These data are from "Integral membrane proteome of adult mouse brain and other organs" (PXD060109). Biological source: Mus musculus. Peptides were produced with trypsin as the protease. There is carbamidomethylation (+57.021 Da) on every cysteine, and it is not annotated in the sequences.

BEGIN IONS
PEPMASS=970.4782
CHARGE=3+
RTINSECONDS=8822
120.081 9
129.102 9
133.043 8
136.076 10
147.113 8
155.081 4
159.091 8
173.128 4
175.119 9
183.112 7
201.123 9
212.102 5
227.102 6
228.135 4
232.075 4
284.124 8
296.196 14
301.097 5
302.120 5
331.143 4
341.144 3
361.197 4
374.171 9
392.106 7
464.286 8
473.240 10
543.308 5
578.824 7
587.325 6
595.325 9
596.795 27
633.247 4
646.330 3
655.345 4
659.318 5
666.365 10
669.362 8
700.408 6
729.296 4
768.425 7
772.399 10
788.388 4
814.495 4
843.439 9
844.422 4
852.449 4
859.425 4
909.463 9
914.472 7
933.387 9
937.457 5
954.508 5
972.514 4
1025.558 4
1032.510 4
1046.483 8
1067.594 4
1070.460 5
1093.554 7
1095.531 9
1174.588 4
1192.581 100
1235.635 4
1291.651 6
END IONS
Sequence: VTIPEFVWLAACCAVPGEGWAMGFIK, 90%
PTMs: only the fixed ones; Molecular formula: C136H201N31O34S3; Error: +0.5 ppm; Intensity explained: 70%; Bonds covered: 12 of 25; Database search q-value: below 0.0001; Protein match: Endonuclease domain-containing 1 protein (Endod1, Q8C522); Position in protein: 213-238; Protein's organism: Mus musculus; Precursor neutral mass: 2908.413 Da; Order not fixed by the main ion series: I3-W8, L9-A14, G17-E18, G23-I25
Peak identities:
  1192.581 y11
  596.795 y11^2+
  296.196 b3-H2O
  473.240 internal PEFV
  666.365 y6
  772.399 internal PEFVWL
  374.171 internal PEF
  129.102 y1-H2O
  120.081 immonium F
  1095.531 y10
  201.123 b2
  909.463 y8
  595.325 y5
  464.286 y4
  133.043 immonium C(cam)
  147.113 y1
  159.091 immonium W
  284.124 internal PGE
  669.362 b6-H2O
  183.112 b2-H2O
  392.106 internal ACC
  768.425 b7-H2O
  1291.651 y12
  227.102 internal PE
  954.508 b8-H2O
  659.318 internal PEFVW
  937.457 y25^3+
  232.075 internal AC
  972.514 b8
  155.081 internal PG
  173.128 a2
  1067.594 b9-H2O
  852.449 y7
  331.143 internal CAV
  341.144 internal PGEG
  646.330 y12^2+